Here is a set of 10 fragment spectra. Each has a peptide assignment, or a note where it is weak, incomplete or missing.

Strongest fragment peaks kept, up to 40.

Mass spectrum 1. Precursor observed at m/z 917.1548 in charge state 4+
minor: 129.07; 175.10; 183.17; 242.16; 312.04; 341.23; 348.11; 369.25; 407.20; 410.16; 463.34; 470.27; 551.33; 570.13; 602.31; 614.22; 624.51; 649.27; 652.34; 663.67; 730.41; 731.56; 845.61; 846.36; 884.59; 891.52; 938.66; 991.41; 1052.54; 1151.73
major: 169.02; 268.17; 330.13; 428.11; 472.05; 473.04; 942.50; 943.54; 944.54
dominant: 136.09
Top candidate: unidentified

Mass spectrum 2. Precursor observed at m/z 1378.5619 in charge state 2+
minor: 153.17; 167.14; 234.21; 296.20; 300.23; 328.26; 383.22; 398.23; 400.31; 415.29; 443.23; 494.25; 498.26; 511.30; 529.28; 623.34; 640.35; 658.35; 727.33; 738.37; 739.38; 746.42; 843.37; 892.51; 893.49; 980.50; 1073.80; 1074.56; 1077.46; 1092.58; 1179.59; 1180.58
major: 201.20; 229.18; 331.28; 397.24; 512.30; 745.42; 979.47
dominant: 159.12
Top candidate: DLWPMVS(ph)PEDTQSLSFSEES(ph)PSK (confidence 90%); alternatively DLWPMVSPEDT(ph)QSLSFSEES(ph)PSK (confidence 5%)
Backbone bonds with an ion: 8 of 22 | Order taken from the database: D1-L2, M5-L14, S15-F16, S17-E19, S22-K23
Peaks accounted for for the first candidate: 159.12 imm W; 201.20 a2; 229.18 b2; 234.21 y2; 331.28 y3; 397.24 b3-H2O; 398.23 b3-H2O 13C; 400.31 y4-H3PO4; 415.29 b3; 494.25 b4-H2O; 498.26 y4; 512.30 b4; 529.28 y5-H3PO4; 658.35 y6-H3PO4; 738.37 y6-H2O; 739.38 y6-H2O 13C; 745.42 y7-H3PO4; 746.42 y7-H3PO4 13C; 843.37 y7; 892.51 y8-H3PO4; 893.49 y8-H3PO4 13C; 979.47 y9-H3PO4; 980.50 y9-H3PO4 13C; 1077.46 y9; 1092.58 y10-H3PO4; 1179.59 y11-H3PO4; 1180.58 y11-H3PO4 13C

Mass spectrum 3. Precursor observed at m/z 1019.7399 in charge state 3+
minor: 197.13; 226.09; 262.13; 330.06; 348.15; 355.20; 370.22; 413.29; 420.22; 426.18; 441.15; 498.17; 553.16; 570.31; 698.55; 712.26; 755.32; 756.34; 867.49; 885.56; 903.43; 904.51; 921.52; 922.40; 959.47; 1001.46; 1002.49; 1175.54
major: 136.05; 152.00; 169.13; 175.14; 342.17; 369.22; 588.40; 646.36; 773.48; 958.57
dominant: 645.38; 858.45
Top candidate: no reliable match

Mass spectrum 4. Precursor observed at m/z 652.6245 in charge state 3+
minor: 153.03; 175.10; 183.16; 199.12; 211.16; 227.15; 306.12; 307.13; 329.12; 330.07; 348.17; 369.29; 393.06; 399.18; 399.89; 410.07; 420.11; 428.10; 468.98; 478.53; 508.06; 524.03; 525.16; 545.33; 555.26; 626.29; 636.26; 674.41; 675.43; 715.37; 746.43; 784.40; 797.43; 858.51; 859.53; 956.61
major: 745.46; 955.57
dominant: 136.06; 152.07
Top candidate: S(ph)PSDSSTASTPIAEQIER (confidence 60%); alternatively SPSDSSTAST(ph)PIAEQIER (confidence 10%); alternatively SPS(ph)DSSTASTPIAEQIER (confidence 10%); alternatively SPSDS(ph)STASTPIAEQIER (confidence 5%)
Peaks accounted for for the first candidate: 175.10 y1; 399.18 y3-H2O; 478.53 y8(2+); 545.33 y4; 674.41 y5; 675.43 y5 13C; 715.37 b8-H3PO4; 745.46 y6; 746.43 y6 13C; 858.51 y7; 859.53 y7 13C; 955.57 y8; 956.61 y8 13C

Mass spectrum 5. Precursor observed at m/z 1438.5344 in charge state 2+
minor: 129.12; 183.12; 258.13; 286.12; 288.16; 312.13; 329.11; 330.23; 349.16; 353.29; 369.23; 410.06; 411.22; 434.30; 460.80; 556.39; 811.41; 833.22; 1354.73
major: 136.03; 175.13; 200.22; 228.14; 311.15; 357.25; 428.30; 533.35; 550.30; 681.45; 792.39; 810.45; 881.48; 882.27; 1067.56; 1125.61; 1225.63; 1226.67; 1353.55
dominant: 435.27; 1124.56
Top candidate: unassigned

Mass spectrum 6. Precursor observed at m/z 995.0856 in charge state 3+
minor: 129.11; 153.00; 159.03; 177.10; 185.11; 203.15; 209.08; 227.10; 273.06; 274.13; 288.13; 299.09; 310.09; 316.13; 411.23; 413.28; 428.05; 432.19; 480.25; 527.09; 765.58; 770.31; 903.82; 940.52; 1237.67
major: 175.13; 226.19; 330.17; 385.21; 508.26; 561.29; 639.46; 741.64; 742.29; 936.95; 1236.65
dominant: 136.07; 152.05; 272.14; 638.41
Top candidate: no reliable match

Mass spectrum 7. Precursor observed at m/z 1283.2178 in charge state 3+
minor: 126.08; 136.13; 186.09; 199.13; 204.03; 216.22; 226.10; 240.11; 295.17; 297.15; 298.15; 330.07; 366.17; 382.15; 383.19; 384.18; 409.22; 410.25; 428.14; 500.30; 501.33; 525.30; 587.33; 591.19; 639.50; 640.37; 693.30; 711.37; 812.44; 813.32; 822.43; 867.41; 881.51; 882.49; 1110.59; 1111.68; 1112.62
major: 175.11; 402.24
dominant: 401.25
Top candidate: unassigned

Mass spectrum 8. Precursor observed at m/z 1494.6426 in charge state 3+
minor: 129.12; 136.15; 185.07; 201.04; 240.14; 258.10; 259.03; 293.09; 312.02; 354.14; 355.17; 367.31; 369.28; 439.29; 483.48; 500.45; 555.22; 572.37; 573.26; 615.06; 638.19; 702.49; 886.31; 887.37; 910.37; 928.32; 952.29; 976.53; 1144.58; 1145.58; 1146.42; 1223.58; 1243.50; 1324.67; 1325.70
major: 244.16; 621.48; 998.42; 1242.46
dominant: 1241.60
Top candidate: no peptide assigned

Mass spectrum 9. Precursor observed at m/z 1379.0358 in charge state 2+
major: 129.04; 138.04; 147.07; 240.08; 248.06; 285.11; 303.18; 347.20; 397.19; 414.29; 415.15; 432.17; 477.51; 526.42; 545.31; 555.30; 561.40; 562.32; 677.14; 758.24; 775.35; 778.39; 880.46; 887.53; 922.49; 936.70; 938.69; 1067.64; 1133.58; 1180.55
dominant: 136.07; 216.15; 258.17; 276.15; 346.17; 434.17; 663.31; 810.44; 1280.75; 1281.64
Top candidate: unassigned

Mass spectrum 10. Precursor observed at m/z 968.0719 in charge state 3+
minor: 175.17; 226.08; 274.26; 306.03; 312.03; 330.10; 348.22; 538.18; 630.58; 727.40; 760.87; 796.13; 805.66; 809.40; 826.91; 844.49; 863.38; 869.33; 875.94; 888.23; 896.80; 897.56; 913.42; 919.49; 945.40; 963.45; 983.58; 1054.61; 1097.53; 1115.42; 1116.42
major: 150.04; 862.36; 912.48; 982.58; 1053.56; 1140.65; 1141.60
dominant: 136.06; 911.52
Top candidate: not identified

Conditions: The sample derives from Mus musculus. Run on Orbitrap Fusion Lumos. Fragment tolerance: 0.5 m/z.